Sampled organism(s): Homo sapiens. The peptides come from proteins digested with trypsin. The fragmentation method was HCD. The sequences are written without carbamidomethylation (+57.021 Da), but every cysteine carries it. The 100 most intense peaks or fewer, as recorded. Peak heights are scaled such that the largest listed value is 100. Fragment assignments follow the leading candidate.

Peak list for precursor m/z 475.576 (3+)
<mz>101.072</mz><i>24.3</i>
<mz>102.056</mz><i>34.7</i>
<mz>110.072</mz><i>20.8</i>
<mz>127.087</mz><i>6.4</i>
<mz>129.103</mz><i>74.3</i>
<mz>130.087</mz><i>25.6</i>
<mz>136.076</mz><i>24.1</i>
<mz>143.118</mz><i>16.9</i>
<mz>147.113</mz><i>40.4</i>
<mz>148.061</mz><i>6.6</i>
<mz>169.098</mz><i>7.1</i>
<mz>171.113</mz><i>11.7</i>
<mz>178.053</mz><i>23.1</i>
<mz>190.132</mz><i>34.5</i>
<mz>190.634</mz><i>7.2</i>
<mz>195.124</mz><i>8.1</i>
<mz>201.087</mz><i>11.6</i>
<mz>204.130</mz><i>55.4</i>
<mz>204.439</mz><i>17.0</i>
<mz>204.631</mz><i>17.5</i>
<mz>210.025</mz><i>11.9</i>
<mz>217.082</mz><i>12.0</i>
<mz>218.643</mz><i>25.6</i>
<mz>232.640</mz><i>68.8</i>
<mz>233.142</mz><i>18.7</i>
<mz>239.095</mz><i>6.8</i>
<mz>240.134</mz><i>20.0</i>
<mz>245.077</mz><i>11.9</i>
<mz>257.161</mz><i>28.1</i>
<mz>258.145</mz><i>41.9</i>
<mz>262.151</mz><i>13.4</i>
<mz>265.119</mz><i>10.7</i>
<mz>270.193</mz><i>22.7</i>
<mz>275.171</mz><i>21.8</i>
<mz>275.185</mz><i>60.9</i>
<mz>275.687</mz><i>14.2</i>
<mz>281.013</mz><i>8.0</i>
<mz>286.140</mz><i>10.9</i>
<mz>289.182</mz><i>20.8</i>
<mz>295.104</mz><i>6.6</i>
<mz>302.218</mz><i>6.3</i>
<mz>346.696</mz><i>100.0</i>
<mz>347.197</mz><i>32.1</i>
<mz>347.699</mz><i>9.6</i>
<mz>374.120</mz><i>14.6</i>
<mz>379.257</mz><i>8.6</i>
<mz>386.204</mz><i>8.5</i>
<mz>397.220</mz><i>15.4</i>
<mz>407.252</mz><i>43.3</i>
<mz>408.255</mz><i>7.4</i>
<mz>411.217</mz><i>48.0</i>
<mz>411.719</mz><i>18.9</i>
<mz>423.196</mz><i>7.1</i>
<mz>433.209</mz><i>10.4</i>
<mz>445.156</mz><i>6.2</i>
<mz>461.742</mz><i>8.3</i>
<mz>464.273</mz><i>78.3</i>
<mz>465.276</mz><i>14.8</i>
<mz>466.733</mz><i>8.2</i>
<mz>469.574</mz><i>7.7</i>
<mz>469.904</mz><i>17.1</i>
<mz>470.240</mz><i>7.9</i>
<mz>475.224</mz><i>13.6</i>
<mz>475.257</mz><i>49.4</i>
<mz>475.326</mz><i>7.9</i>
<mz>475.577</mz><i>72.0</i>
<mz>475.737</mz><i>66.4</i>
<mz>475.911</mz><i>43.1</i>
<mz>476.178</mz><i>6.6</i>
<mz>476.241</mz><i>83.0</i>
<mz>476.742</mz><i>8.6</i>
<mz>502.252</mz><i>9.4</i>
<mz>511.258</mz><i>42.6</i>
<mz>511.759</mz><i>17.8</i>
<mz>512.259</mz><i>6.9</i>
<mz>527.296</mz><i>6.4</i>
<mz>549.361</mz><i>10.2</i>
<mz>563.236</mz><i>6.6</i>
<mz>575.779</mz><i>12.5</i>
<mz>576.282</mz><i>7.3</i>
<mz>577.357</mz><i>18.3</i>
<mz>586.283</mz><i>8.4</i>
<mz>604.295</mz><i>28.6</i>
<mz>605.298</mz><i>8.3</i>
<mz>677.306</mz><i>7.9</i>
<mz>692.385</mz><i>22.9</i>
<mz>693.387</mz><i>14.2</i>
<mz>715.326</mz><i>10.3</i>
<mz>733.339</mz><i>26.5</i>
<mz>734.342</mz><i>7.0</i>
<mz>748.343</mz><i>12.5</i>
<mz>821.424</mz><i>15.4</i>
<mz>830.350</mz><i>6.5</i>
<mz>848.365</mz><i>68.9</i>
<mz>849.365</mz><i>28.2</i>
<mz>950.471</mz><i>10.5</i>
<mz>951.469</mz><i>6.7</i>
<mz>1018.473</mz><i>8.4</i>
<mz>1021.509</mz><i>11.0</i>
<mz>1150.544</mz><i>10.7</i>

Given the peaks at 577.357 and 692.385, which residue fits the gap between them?
Observed 115.028, residue mass 115.027, matched to aspartate (D).

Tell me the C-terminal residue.
That is lysine (K).

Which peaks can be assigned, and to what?
147.113  y(1)+ +K
275.171  y(2)+ +Q
604.295  y(5)+ +EAE
733.339  y(6)+ +E
848.365  y(7)+ +D
1018.473  y(9)+ +GL
270.193  b(2)+ +RL
407.252  b(3)+ +H
204.130  b(3)++
464.273  b(4)+ +G
232.640  b(4)++
577.357  b(5)+ +L
289.182  b(5)++
692.385  b(6)+ +D
346.696  b(6)++
821.424  b(7)+ +E
411.217  b(7)++
950.471  b(8)+ +E
1021.509  b(9)+ +A
511.258  b(9)++
1150.544  b(10)+ +E
575.779  b(10)++
129.103  y(1)-H2O+
130.087  y(1)-NH3+
257.161  y(2)-H2O+
258.145  y(2)-NH3+
386.204  y(3)-H2O+
586.283  y(5)-H2O+
715.326  y(6)-H2O+
830.350  y(7)-H2O+
127.087  b(2)-NH3++
195.124  b(3)-H2O++
466.733  b(8)-H2O++
502.252  b(9)-H2O++
379.257  a(3)+
549.361  a(5)+
469.574  precursor-H2O+++
469.904  precursor-NH3+++
475.577  precursor+++
143.118  int GL-CO
171.113  int GL
201.087  int EA
217.082  int DE-CO
245.077  int DE
286.140  int GLD
374.120  int DEE
423.196  int HGLD
445.156  int DEEA
101.072  Imm-Q
102.056  Imm-E
110.072  Imm-H
204.631  b(3)++ 13C
233.142  b(4)++ 13C
347.197  b(6)++ 13C
347.699  b(6)++ 13C2
408.255  b(3)+ 13C
411.719  b(7)++ 13C
465.276  b(4)+ 13C
470.240  precursor-NH3+++ 13C
475.911  precursor+++ 13C
511.759  b(9)++ 13C
512.259  b(9)++ 13C2
576.282  b(10)++ 13C
605.298  y(5)+ 13C
693.387  b(6)+ 13C
734.342  y(6)+ 13C
849.365  y(7)+ 13C
951.469  b(8)+ 13C

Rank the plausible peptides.
1. RLHGLDEEAEQK - almost certain

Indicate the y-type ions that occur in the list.
y1, y2, y5, y6, y7 and y9.

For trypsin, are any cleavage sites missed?
Total missed: 1 (after R1).